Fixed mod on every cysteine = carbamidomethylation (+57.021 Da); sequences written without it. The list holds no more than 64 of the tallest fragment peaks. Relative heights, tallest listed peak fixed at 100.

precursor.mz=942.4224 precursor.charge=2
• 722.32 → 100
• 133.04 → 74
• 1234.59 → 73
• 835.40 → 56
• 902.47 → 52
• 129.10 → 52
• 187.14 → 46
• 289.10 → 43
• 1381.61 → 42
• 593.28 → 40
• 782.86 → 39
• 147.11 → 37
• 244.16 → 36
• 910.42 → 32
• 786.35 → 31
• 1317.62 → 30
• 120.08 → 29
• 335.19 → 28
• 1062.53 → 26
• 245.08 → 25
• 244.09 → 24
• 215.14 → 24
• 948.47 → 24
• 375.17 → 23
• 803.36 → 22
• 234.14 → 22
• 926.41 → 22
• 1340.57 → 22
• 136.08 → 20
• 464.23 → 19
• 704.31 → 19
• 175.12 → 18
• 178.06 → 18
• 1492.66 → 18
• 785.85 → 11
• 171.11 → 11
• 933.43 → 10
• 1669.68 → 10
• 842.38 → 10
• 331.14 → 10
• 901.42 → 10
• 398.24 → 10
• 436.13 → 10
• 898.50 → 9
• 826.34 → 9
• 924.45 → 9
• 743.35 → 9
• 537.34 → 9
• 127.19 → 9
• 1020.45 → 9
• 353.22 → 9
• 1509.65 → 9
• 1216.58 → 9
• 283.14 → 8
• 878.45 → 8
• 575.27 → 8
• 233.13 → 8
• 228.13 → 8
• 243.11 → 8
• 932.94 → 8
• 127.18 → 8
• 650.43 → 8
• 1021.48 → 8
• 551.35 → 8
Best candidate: TLCQM(ox)GDNLIEEETSK
Certainty: firm, 99%
Other candidates: n/a
Monoisotopic mass: 1882.8288 Da; Mass error: +0.7 ppm; Share of listed intensity explained: 58%; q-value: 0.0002; Stretches of unproven order: T1-L2, G6-D7, N8-L9
Peak identities: 129.10 is y1-H2O+, 133.04 is C(cam) immonium, 147.11 is y1+, 187.14 is a2+, 215.14 is b2+, 228.13 is int. NL, 234.14 is y2+, 289.10 is int. CQ, 335.19 is y3+, 375.17 is b3+, 436.13 is int. CQM(ox), 464.23 is y4+, 575.27 is y5-H2O+, 593.28 is y5+, 704.31 is y6-H2O+, 722.32 is y6+, 826.34 is y14-H2O++, 835.40 is y7+, 910.42 is prec-CH4SO++, 1062.53 is y9+, 1216.58 is y11-H2O+, 1234.59 is y11+, 1317.62 is y12-CH4SO+, 1381.61 is y12+, 1492.66 is y13-NH3+

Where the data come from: The enzyme used for digestion was trypsin. These are HCD spectra.